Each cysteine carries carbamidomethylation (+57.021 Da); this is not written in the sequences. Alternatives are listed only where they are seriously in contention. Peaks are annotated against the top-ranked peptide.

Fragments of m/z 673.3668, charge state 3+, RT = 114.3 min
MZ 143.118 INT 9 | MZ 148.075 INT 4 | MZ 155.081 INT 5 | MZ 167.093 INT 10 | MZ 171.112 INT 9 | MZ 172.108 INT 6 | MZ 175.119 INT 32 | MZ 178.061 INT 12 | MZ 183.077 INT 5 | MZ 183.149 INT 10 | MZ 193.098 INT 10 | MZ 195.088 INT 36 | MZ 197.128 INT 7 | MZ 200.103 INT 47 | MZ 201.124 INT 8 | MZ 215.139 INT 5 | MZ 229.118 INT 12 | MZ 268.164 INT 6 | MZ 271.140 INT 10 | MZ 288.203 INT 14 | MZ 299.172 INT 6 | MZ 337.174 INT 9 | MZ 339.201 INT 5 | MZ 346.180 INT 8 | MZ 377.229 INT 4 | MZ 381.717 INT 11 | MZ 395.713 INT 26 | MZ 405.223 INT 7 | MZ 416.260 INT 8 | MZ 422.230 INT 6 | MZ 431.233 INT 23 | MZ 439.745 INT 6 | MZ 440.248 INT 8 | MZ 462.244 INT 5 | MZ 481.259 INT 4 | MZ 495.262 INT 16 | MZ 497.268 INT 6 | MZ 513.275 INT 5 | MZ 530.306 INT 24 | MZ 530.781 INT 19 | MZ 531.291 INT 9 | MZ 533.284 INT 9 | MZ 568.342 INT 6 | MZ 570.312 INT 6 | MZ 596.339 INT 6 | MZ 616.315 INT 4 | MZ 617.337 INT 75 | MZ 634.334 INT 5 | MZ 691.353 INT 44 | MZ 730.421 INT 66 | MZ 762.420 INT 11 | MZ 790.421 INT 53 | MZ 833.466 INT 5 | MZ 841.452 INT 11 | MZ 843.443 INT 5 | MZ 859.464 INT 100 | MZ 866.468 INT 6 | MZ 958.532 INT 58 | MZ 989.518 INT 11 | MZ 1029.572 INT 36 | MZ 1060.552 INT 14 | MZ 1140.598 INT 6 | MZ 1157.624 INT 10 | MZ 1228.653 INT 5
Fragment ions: 175.119 y1 +R | 288.203 y2 +L | 416.260 y3 +Q | 530.306 y4 +N | 617.337 y5 +S | 730.421 y6 +L | 859.464 y7 +E | 958.532 y8 +V | 1029.572 y9 +A | 1157.624 y10 +Q | 195.088 b2 +GH | 405.223 b4 +PI | 462.244 b5 +G | 533.284 b6 +A | 634.334 b7 +T | 691.353 b8 +G | 346.180 b8^2 | 790.421 b9 +V | 395.713 b9^2 | 431.233 b10^2 +A | 989.518 b11 +Q | 495.262 b11^2 | 1060.552 b12 +A | 530.781 b12^2 | 513.275 y4-17 | 841.452 y7-18 | 1140.598 y10-17 | 570.312 y10-18^2 | 616.315 b7-18 | 337.174 b8-18^2 | 843.443 b10-18 | 422.230 b10-18^2 | 167.093 a2 | 377.229 a4 | 143.118 IG-28 internal | 171.112 IG internal | 172.108 AQ-28 internal | 200.103 AQ internal | 201.124 LS internal | 229.118 VE internal | 268.164 PIG internal | 271.140 AQA internal | 299.172 VAQ internal | 339.201 PIGA internal | 440.248 PIGAT internal
Call: GHPIGATGVAQAVELSNQLR - 0.99
Formula: C86H144N28O28
Calculated monoisotopic mass: 2017.0705 Da
Explained intensity: 87%
Bond coverage: 17 of 19
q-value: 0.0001
Stretches of unproven order: G1-H2, P3-I4

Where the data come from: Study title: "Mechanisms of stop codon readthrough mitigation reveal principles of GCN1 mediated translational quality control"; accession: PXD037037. Organisms in this study: Caenorhabditis elegans and Homo sapiens. Proteolytic enzyme: trypsin. Measured on Q Exactive HF (HCD).